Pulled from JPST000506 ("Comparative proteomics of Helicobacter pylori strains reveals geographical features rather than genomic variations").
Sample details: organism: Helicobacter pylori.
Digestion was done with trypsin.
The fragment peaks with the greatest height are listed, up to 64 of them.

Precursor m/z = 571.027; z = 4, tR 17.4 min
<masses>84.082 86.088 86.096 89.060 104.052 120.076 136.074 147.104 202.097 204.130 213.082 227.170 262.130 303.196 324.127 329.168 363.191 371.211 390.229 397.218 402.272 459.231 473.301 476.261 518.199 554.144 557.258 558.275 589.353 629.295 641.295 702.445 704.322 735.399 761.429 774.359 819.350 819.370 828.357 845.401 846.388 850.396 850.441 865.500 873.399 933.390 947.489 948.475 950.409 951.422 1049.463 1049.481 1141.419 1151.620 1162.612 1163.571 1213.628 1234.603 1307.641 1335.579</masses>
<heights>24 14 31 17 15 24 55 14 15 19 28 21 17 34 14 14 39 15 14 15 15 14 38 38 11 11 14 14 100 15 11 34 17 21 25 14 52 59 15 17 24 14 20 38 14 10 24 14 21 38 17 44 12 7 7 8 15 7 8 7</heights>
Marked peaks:
ion	m/z
y2 +GK	204.130
y3 +V	303.196
y4 +V	402.272
y5 +A	473.301
y7 +MM	735.399
y8 +D	850.396
b5	557.258
b6 +F	704.322
b7 +D	819.370
b8 +M	950.409
b9 +V	1049.463
b8-NH3	933.390
immonium K-NH3	84.082
immonium L/I	86.096
immonium M	104.052
Match: N[+0.9840]GRIDFDMVIATPDMMAVVGK, probability 0.85; else other, probability 0.15
Formula: C98H161N25O31S3
Calculated mass: 2280.0952 Da
Intensity explained: 26%
Cleavages seen: 11 of 20
Order not shown by the fragments: N1-D5, I10-P13, G20-K21